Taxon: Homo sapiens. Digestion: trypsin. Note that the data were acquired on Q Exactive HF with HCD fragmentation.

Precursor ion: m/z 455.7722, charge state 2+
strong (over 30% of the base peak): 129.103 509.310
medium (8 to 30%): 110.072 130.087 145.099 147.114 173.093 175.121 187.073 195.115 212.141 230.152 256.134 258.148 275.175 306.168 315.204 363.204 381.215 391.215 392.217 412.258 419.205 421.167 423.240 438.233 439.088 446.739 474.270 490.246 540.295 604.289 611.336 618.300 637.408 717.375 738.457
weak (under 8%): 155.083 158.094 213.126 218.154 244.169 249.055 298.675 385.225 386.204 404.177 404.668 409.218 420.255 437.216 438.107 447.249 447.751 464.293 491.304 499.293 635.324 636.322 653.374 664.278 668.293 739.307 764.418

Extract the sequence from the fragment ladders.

The precursor at m/z 455.7722 with charge 2+ has a neutral mass of 909.530 Da.

Reading from the C-terminal end, the y series starts at water plus a proton (19.018):
y1 147.114: +128.096 = K
y2 218.154: +71.040 = A
y3 315.204: +97.050 = P
y4 412.258: +97.054 = P
y5 509.310: +97.052 = P
y6 637.408: +128.098 = K
y7 738.457: +101.049 = T
From the last y ion up to MH+: 172.08 = a mass that would fit A + T

b fragments, read from the N-terminus, starting with one proton (1.007):
b2 173.093: +172.086 = a mass that would fit A + T
b? 499.293: +326.200 = a gap of unknown composition

Partial sequence: [gap 172.086]TKPPPAK.

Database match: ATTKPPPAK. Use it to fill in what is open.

172.086: AT, 172.085 by calculation
Whole peptide: calculated 909.528 Da, measured 909.530.

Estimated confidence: 99%
Identified fragments:
y1-H2O	129.10
y1-NH3	130.09
a2	145.10
y1	147.11
b2-H2O	155.08
b2	173.09
y2	218.15
b3-H2O	256.13
b6^2	298.68
y3	315.20
int. PPPA	363.20
y4	412.26
y8^2	420.26
b5	499.29
y5	509.31
y6	637.41
y7	738.46